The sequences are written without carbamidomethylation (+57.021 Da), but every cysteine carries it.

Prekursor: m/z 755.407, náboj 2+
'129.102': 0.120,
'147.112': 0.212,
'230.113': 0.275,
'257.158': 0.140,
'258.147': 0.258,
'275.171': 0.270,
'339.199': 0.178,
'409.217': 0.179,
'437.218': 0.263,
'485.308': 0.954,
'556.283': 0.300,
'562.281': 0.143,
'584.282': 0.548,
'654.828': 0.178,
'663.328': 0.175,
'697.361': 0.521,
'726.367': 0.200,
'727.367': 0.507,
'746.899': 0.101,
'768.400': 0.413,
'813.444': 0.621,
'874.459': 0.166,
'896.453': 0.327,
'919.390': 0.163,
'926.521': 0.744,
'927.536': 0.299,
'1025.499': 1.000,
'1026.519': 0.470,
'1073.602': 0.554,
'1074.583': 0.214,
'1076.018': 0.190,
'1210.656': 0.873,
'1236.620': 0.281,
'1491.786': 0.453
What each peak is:
147.112  y1
275.171  y2
485.308  y4
813.444  y7
926.521  y8
1073.602  y9
1210.656  y10
437.218  b4
584.282  b5
697.361  b6
768.400  b7
896.453  b8
1025.499  b9
129.102  y1-H2O
257.158  y2-H2O
258.147  y2-NH3
654.828  y11-NH3++
409.217  a4
556.283  a5
746.899  p-NH3++
339.199  internal-PIQ
What it could be:
1. ALDHFLAQEPIQK [0.99]
Modifications: none; Chemical formula: C69H108N18O20; Theoretical neutral mass: 1508.7987 Da; Matched intensity: 71%; Backbone bonds with an ion: 9 of 12; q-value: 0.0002; From protein: RE07815p (Ugt317A1, Q9W228); Species: Drosophila melanogaster; Measured neutral mass: 1508.799 Da

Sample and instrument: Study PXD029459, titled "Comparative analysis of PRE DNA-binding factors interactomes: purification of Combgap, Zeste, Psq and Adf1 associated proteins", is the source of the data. Source organism: Drosophila melanogaster. Affinity purification coupled to mass spectrometry was used to identify proteins associated with four Polycomb Response Element DNA-binding factors (Combgap, Psq, Zeste and Adf1) in Drosophila. Nuclear extracts from S2 cells were immunoprecipitated with polyclonal antibodies against each factor or with non-immune rabbit IgG as a control, each in triplicate. S2 nuclear extract immunoprecipitated with antibody-coupled protein A Sepharose, SDS elution, TCA precipitation, SDC reduction/alkylation, trypsin digestion, SDB-RPS StageTip cleanup; nanoLC C18 reverse phase, Orbitrap Fusion Lumos, DDA with HCD. Digestion protease: trypsin. Measurements were performed with Orbitrap Fusion Lumos as the instrument.